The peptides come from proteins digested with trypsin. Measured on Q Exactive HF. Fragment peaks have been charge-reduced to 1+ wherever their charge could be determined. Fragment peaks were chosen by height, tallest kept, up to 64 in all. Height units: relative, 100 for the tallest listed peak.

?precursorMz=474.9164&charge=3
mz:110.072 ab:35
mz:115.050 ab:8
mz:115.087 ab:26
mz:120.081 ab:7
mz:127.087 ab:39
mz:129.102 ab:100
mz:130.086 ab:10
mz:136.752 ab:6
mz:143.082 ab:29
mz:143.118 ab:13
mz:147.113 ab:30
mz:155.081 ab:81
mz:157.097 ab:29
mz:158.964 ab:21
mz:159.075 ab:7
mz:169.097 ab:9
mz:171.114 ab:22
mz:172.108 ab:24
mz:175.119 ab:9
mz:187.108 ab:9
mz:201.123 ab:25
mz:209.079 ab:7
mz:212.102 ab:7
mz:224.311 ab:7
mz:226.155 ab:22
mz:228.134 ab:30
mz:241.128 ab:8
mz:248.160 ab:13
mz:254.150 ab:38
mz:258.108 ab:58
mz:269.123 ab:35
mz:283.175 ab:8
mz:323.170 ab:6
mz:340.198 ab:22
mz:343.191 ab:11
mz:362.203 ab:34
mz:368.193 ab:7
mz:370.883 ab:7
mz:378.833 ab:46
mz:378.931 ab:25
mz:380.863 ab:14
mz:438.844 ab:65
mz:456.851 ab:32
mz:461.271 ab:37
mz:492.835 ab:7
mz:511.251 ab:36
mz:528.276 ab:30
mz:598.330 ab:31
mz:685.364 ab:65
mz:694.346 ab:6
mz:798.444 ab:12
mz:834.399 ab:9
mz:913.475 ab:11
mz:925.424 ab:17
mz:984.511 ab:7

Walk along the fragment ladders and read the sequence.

The 3+ precursor ion, m/z 474.9164, has neutral mass 1421.727 Da.

y series, read from the C-terminus, beginning at water plus a proton (19.018):
y1 147.113: +128.095 = K
y2 248.160: +101.047 = T
y3 362.203: +114.043 = N
y4 461.271: +99.068 = V
y5 598.330: +137.059 = H
y6 685.364: +87.034 = S
y7 798.444: +113.080 = L/I
y8 913.475: +115.031 = D
y9 984.511: +71.036 = A
Final y -> MH+: 438.22 = unidentified residues

b fragments, read from the N-terminus, starting with one proton (1.007):
b(n) 115.050: +114.043 = a gap consistent with N, or G + G
b(n) 212.102: +97.052 = P
b(n) 269.123: +57.021 = G
b(n) 368.193: +99.070 = V

From b 368.193, y 984.511 and the neutral mass: 71.04 = A

Reading, N- to C-terminus: [114.043 Da]PGVAADLSHVNTK (unresolved stretches are given as masses). L = Leu or Ile.

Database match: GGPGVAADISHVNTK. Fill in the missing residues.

- GG: calculated 114.043, observed 114.043
Peptide mass: 1421.726 Da (calculated).

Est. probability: 99%
Annotated peaks:
110.072 → imm. H
115.050 → b2
129.102 → y1-H2O
130.086 → y1-NH3
147.113 → y1
212.102 → b3
228.134 → internal GVA
241.128 → a4
248.160 → y2
254.150 → internal PGV
258.108 → internal AAD
269.123 → b4
340.198 → a5
362.203 → y3
368.193 → b5
461.271 → y4
511.251 → internal PGVAAD
528.276 → y10^2+
598.330 → y5
685.364 → y6
798.444 → y7
913.475 → y8
984.511 → y9